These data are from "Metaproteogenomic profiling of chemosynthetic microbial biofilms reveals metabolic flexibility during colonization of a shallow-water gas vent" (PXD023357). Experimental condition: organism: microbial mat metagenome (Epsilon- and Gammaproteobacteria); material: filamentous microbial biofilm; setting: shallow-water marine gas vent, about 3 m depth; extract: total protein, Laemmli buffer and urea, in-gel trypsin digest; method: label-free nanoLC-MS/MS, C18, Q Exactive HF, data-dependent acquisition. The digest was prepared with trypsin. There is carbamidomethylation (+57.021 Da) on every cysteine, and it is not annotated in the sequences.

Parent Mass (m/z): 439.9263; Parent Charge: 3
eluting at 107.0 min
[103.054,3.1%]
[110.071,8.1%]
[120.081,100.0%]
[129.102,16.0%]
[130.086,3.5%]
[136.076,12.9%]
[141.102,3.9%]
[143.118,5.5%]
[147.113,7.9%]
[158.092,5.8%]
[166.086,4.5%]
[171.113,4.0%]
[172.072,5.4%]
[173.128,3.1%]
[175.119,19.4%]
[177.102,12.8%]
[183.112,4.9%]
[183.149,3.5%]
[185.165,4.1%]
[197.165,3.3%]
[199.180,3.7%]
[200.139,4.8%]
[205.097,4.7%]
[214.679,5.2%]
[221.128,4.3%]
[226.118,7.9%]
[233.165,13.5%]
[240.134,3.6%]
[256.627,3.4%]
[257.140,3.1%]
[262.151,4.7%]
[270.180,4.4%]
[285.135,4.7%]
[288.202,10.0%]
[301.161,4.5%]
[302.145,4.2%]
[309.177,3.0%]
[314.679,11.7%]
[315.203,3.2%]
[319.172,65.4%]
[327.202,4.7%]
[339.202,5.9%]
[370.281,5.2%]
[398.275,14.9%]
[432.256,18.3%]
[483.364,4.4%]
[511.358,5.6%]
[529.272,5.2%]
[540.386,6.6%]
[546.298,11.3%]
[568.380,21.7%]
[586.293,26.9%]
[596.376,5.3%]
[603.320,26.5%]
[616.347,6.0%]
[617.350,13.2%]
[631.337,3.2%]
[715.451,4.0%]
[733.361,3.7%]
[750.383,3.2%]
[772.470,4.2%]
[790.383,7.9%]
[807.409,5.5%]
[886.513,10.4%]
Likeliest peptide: KLGVIGFGNIGSR
Est. probability: 0.99
Elemental formula: C59H100N18O16
Bonds covered: 9 of 12
Residues the ladder does not order: K1-V4
Labelled peaks: 175.119 [y1+]; 262.151 [y2+]; 319.172 [y3+]; 432.256 [y4+]; 546.298 [y5+]; 603.320 [y6+]; 750.383 [y7+]; 807.409 [y8+]; 398.275 [b4+]; 511.358 [b5+]; 568.380 [b6+]; 715.451 [b7+]; 772.470 [b8+]; 886.513 [b9+]; 158.092 [y1-NH3+]; 301.161 [y3-H2O+]; 302.145 [y3-NH3+]; 529.272 [y5-NH3+]; 586.293 [y6-NH3+]; 733.361 [y7-NH3+]; 790.383 [y8-NH3+]; 141.102 [b3-H2O++]; 370.281 [a4+]; 483.364 [a5+]; 540.386 [a6+]; 143.118 [internal-LG-CO]; 171.113 [internal-LG]; 172.072 [internal-GN]; 177.102 [internal-GF-CO]; 205.097 [internal-GF]; 270.180 [internal-LGV]; 327.202 [internal-GVIG]; 120.081 [F immonium]